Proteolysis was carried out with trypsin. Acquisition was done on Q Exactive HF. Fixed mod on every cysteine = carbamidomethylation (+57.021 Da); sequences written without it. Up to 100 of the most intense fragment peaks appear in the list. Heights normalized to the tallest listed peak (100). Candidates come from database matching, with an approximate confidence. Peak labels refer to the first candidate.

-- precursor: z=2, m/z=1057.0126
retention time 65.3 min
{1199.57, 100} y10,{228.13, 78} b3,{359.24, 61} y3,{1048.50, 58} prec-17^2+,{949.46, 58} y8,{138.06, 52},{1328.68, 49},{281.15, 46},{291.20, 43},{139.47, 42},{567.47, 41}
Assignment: AGVVEDSQKSYQEAFDIAR (0.60); or something else (0.40)